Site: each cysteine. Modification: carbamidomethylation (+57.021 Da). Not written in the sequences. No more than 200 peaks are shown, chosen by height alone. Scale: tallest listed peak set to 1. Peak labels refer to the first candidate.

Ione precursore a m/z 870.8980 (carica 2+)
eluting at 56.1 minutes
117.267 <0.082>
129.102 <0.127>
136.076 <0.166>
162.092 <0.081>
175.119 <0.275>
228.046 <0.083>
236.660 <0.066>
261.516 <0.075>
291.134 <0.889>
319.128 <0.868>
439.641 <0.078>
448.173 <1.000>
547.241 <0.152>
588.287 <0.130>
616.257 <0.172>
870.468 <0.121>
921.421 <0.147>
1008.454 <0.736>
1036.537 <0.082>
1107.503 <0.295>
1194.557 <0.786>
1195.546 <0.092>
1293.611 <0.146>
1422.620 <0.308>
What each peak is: 175.119 is y1 | 588.287 is y4 | 921.421 is y7 | 1008.454 is y8 | 1194.557 is y10 | 1293.611 is y11 | 319.128 is b2 | 448.173 is b3 | 547.241 is b4 | 616.257 is b5-H2O | 162.092 is a1 | 291.134 is a2 | 136.076 is imm Y
Top hit: (+26)-YEEVSVSGFEEFHR (probable, 85%)
Calculated monoisotopic mass: 1739.7791 Da | Precursor mass error: +1.3 ppm | Explained intensity: 80% | Backbone bonds with an ion: 7 of 13 | Organism: Homo sapiens

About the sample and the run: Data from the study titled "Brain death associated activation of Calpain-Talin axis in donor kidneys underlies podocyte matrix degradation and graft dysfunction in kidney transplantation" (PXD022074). Sample: Homo sapiens. Sample conditions: run type: fraction series; material: kidney cortex biopsy, pooled; fraction: gel slice 23. The peptides come from proteins digested with trypsin. For these measurements the instrument was Q Exactive HF.